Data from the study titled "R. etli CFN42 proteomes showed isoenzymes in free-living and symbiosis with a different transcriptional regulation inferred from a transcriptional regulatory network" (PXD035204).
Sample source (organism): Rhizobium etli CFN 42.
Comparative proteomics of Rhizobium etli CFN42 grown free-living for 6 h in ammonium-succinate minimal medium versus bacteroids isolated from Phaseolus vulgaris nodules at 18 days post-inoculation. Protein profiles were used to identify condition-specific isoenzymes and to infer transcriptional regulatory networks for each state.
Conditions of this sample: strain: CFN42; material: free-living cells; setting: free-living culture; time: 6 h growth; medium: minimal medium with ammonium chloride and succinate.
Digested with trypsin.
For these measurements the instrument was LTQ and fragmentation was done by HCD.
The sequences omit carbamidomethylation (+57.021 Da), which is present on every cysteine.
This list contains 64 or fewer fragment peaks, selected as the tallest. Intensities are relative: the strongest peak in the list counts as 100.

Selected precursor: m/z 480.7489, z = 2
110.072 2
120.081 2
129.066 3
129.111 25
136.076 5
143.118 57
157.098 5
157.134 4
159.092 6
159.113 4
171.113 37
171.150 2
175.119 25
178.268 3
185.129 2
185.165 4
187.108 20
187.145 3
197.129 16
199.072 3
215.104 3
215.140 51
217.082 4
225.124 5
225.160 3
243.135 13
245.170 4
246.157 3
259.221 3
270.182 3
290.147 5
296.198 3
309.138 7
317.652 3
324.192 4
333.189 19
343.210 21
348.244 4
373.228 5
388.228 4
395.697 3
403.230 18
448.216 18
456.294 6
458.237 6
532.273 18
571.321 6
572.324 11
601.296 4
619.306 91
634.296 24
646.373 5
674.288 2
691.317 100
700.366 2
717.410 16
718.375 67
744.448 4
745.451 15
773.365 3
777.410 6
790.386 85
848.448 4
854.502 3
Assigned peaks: 143.118 -> a2; 157.098 -> VG internal; 159.092 -> immonium W; 171.113 -> b2; 175.119 -> y1; 246.157 -> y2; 270.182 -> b3; 309.138 -> y5-NH3++; 317.652 -> y5++; 333.189 -> y3; 395.697 -> y7++; 448.216 -> y4; 634.296 -> y5; 674.288 -> y6-NH3; 691.317 -> y6; 773.365 -> y7-NH3; 790.386 -> y7
Best hit: AVVGWDSAR
Probability: 0.99
PTMs: none
Precursor mass error: +0.8 ppm
Protein: DNA repair protein RadA (radA, Q2KAA3)
Probable second peptide in the scan: EIVSELDR (2+), giving 243.135 -> b2; 290.147 -> y2; 403.230 -> y3; 532.273 -> y4; 619.306 -> y5; 718.375 -> y6